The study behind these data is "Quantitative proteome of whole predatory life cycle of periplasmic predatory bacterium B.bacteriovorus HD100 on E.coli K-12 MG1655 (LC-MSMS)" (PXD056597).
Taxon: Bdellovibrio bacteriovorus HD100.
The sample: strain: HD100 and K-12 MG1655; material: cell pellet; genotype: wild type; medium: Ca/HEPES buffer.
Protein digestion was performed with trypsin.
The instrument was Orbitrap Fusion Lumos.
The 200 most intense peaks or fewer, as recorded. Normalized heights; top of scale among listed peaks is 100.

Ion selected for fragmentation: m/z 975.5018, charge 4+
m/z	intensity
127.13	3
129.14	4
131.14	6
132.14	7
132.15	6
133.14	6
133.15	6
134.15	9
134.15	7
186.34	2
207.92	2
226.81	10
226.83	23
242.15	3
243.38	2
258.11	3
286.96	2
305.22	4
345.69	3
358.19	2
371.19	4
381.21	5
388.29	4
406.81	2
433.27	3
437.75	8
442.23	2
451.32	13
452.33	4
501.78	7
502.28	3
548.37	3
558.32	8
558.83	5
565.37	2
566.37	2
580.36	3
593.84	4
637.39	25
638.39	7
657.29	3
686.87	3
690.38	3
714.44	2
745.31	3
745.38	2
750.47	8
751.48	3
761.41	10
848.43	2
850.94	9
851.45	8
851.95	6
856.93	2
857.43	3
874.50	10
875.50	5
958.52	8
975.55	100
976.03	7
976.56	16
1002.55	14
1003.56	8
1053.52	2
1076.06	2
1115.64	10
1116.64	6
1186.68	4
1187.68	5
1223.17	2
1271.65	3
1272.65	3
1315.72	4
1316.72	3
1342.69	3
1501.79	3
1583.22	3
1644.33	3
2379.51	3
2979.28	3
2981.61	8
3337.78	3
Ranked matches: {"[+304.2071]-QQEALQIAEGEQAAATAATPATTAGDDSFLGEK[+304.2071]": "almost certain, 99%"}
Chemical formula: C154[13C]14H270N40[15N]4O61; Mass error: +1.3 ppm; Observed mass: 3897.978 Da
Ion assignments: 637.39 (y3) | 1002.55 (b6) | 451.32 (y1) | 761.41 (b4) | 1115.64 (b7) | 874.50 (b5) | 134.15 (reporter) | 750.47 (y4) | 1003.56 (b6 13C) | 134.15 (reporter) | 638.39 (y3 13C) | 132.14 (reporter) | 131.14 (reporter) | 132.15 (reporter) | 133.15 (reporter) | 1116.64 (b7 13C) | 133.14 (reporter) | 1187.68 (b8 13C) | 875.50 (b5 13C) | 1315.72 (b9) | 1186.68 (b8) | 452.33 (y1 13C) | 129.14 (reporter) | 305.22 (cleaved tag) | 371.19 (internal-IAEG) | 1271.65 (y9) | 1272.65 (y9 13C) | 1501.79 (b11) | 580.36 (y2) | 857.43 (y14++ 13C) | 242.15 (internal-LQ) | 690.38 (b3) | 127.13 (reporter) | 1342.69 (y10) | 1316.72 (b9 13C) | 433.27 (b1) | 258.11 (internal-QE) | 751.48 (y4 13C) | 856.93 (y14++) | 848.43 (y14-NH3++) | 442.23 (internal-QEAL)